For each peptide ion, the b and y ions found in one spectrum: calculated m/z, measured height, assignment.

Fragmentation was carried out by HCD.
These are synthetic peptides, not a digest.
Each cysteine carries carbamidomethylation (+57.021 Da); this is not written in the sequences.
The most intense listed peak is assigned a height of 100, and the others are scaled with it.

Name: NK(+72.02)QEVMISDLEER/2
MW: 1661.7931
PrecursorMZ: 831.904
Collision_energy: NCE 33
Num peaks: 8
175.119 100 y1
304.162 20 y2
315.166 68 b2
433.204 22 y3
443.225 29 b3
546.288 20 y4
861.431 25 y7
992.472 42 y8

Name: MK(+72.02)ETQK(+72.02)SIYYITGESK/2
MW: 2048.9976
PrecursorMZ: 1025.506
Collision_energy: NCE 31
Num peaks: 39
147.113 7 y1
234.145 31 y2
332.164 100 b2
363.187 5 y3
420.209 33 y4
461.206 65 b3
521.257 70 y5
537.279 1 y9²⁺
545.776 1 b8²⁺
562.254 16 b4
627.308 1 b9²⁺
634.341 35 y6
680.853 1 y11²⁺
690.313 14 b5
708.839 1 b10²⁺
744.883 1 y12²⁺
765.381 1 b11²⁺
795.406 1 y13²⁺
797.404 38 y7
815.905 1 b12²⁺
844.416 1 b13²⁺
859.928 1 y14²⁺
890.429 16 b6
959.986 2 y15²⁺
960.467 46 y8
977.461 4 b7
1073.551 21 y9
1090.545 3 b8
1160.583 55 y10
1253.608 3 b9
1360.699 29 y11
1416.672 1 b10
1488.758 11 y12
1529.756 1 b11
1589.806 18 y13
1687.825 1 b13
1718.848 16 y14
1816.867 1 b14
1918.964 1 y15

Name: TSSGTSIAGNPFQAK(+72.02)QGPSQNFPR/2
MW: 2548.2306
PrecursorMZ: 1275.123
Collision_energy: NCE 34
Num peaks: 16
175.119 14 y1
272.172 33 y2
333.140 14 b4
419.240 15 y3
845.426 35 y7
901.439 9 b18²⁺
902.448 82 y8
1030.506 49 y9
1230.623 70 y10
1301.660 50 y11
1429.718 23 y12
1576.787 11 y13
1673.839 100 y14
1787.882 16 y15
1844.904 35 y16
1915.941 19 y17

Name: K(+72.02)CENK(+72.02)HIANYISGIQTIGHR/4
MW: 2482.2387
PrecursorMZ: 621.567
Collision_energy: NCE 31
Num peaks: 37
156.593 2 y2²⁺
175.119 37 y1
241.645 7 y4²⁺
292.169 7 y5²⁺
312.178 14 y2
352.171 1 b7³⁺
356.198 3 y6²⁺
361.154 3 b2
369.199 90 y3
402.681 1 b5²⁺
412.741 3 y7²⁺
441.251 9 y8²⁺
477.256 1 y13³⁺
482.283 51 y4
484.767 16 y9²⁺
527.753 3 b7²⁺
541.309 5 y10²⁺
553.931 3 b13³⁺
583.331 100 y5
622.841 12 y11²⁺
634.312 1 b15³⁺
701.825 2 b10²⁺
708.371 1 y18³⁺
711.390 88 y6
715.381 2 y13²⁺
770.383 1 b19³⁺
771.923 1 y14²⁺
804.356 2 b5
824.474 3 y7
830.393 8 b13²⁺
881.495 15 y8
886.935 1 b14²⁺
968.527 42 y9
1081.611 1 y10
1125.536 1 b8
1244.675 1 y11
1429.755 1 y13

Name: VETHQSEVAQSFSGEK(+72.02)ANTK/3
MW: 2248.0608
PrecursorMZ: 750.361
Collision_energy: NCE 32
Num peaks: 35
147.113 32 y1
229.118 10 b2
248.160 25 y2
298.145 8 b5²⁺
362.203 42 y3
381.703 1 y6²⁺
406.183 1 b7²⁺
410.214 8 y7²⁺
433.241 40 y4
453.730 18 y8²⁺
455.717 11 b8²⁺
467.225 4 b4
491.235 19 b9²⁺
555.265 1 b10²⁺
570.780 13 y10²⁺
595.283 16 b5
598.781 5 b11²⁺
633.357 28 y5
670.328 4 y12²⁺
682.315 16 b6
719.862 6 y13²⁺
762.399 32 y6
811.358 43 b7
819.421 67 y7
906.453 100 y8
910.427 53 b8
981.464 60 b9
1051.985 3 b19²⁺
1053.521 15 y9
1075.503 2 y19²⁺
1109.522 12 b10
1140.553 38 y10
1196.554 9 b11
1268.612 3 y11
1343.623 1 b12

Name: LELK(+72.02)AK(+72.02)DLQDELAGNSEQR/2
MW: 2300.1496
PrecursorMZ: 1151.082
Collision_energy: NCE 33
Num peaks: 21
175.119 35 y1
243.134 74 b2
303.178 47 y2
356.218 18 b3
432.220 11 y3
519.252 36 y4
556.334 25 b4
627.371 26 b5
633.295 20 y5
690.317 98 y6
761.354 100 y7
827.487 13 b6
874.438 52 y8
942.514 18 b7
1003.480 70 y9
1118.507 76 y10
1246.566 63 y11
1359.650 68 y12
1474.677 98 y13
1674.793 54 y14
1745.830 68 y15

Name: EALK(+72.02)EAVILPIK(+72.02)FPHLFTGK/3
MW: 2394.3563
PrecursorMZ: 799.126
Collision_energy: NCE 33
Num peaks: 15
147.113 100 y1
201.087 22 b2
204.134 9 y2
305.182 7 y3
452.250 12 y4
573.819 7 y9²⁺
678.887 35 y11²⁺
735.429 10 y12²⁺
798.966 15 b13²⁺
799.446 65 y7
813.435 10 b7
946.515 22 y8
1146.631 14 y9
1356.767 62 y11
1469.851 9 y12